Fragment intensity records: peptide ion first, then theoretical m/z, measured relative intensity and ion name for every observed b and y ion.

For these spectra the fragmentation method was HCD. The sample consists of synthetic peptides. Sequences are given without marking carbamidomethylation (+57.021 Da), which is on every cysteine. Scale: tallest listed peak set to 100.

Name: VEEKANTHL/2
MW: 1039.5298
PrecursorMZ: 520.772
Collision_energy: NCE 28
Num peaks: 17
229.12 86 b2
269.16 23 y2
342.20 9 y6²⁺
358.16 18 b3
370.21 9 y3
406.72 77 y7²⁺
455.22 68 b8²⁺
471.24 59 y8²⁺
484.25 18 y4
555.29 59 y5
557.29 9 b5
671.34 5 b6
683.38 50 y6
772.38 23 b7
812.43 100 y7
909.44 5 b8
941.47 32 y8

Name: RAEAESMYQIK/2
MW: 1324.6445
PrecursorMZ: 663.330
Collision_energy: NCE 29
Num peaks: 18
147.11 39 y1
260.20 32 y2
357.19 5 b3
388.17 6 b7²⁺
388.26 8 y3
469.71 19 b8²⁺
533.73 9 b9²⁺
551.32 7 y4
557.27 10 b5
590.28 6 b10²⁺
644.30 16 b6
769.39 7 y6
775.34 74 b7
938.40 51 b8
969.47 2 y8
1066.46 100 b9
1169.55 3 y10
1179.55 38 b10

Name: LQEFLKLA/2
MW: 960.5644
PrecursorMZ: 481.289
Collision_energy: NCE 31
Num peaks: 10
203.14 29 y2
242.15 100 b2
296.20 7 y5²⁺
331.23 76 y3
371.19 16 b3
444.32 24 y4
591.39 18 y5
720.43 52 y6
759.44 13 b6
848.49 9 y7

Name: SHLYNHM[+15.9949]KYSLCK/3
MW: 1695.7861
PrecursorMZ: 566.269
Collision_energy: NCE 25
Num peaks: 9
147.11 14 y1
225.10 79 b2
338.18 21 b3
450.20 14 b7²⁺
473.23 7 y7²⁺
670.32 7 y5
680.31 36 y10²⁺
736.85 100 y11²⁺
798.42 14 y6

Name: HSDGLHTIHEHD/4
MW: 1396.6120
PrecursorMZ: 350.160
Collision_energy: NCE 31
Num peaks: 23
134.04 34 y1
225.10 28 b2
269.11 29 y4²⁺
271.10 87 y2
296.80 32 y7³⁺
324.15 37 b6²⁺
325.65 5 y5²⁺
334.50 5 y8³⁺
340.13 33 b3
353.51 10 y9³⁺
374.67 32 b7²⁺
376.17 21 y6²⁺
397.15 100 b4
400.15 36 y3
422.20 4 b11³⁺
444.70 37 y7²⁺
510.23 45 b5
529.75 7 y9²⁺
537.21 40 y4
650.29 12 y5
751.34 20 y6
861.42 7 b8
888.40 5 y7